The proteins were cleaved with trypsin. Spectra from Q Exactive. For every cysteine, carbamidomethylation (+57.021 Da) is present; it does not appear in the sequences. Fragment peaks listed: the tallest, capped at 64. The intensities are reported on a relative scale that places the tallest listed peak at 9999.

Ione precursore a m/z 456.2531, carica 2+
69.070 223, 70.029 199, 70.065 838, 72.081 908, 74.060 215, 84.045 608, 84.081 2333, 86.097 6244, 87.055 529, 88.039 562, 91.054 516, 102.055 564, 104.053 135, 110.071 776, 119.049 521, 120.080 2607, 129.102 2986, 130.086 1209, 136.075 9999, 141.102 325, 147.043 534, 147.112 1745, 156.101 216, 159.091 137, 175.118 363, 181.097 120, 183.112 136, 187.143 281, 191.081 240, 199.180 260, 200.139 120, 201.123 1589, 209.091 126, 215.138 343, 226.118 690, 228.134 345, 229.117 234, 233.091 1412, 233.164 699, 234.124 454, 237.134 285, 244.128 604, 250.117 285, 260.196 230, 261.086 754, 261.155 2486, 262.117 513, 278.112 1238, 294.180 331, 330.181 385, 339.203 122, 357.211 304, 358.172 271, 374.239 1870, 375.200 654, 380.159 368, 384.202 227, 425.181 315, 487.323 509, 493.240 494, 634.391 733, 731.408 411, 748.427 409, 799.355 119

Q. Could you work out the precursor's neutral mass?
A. Result 910.492 Da; calc: (m/z − 1.00728) × 2.

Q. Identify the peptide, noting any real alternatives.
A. YNFILNK (0.99)

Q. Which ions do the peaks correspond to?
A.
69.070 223 [?], 70.029 199 [?], 70.065 838 [?], 72.081 908 [?], 74.060 215 [?], 84.045 608 [?], 84.081 2333 [imm(K-NH3)], 86.097 6244 [imm(L/I)], 87.055 529 [imm(N)], 88.039 562 [?], 91.054 516 [?], 102.055 564 [?], 104.053 135 [?], 110.071 776 [?], 119.049 521 [?], 120.080 2607 [imm(F)], 129.102 2986 [y1-H2O], 130.086 1209 [y1-NH3], 136.075 9999 [imm(Y)], 141.102 325 [?], 147.043 534 [?], 147.112 1745 [y1], 156.101 216 [?], 159.091 137 [?], 175.118 363 [?], 181.097 120 [?], 183.112 136 [?], 187.143 281 [?], 191.081 240 [?], 199.180 260 [?], 200.139 120 [int LN-CO], 201.123 1589 [?], 209.091 126 [?], 215.138 343 [?], 226.118 690 [?], 228.134 345 [int LN], 229.117 234 [?], 233.091 1412 [?], 233.164 699 [?], 234.124 454 [int NF-CO], 237.134 285 [?], 244.128 604 [y2-NH3], 250.117 285 [a2], 260.196 230 [?], 261.086 754 [b2-NH3], 261.155 2486 [y2], 262.117 513 [int NF], 278.112 1238 [b2], 294.180 331 [?], 330.181 385 [?], 339.203 122 [?], 357.211 304 [y3-NH3], 358.172 271 [?], 374.239 1870 [y3], 375.200 654 [int NFI], 380.159 368 [?], 384.202 227 [?], 425.181 315 [b3], 487.323 509 [y4], 493.240 494 [?], 634.391 733 [y5], 731.408 411 [y6-NH3], 748.427 409 [y6], 799.355 119 [?]

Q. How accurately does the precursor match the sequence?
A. We calculate m/z 456.2529, so the error is +0.4 ppm.

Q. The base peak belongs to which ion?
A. The peak at m/z 136.075 is the ion imm(Y), which here means the immonium ion of tyrosine.

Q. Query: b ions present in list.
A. b2 and b3.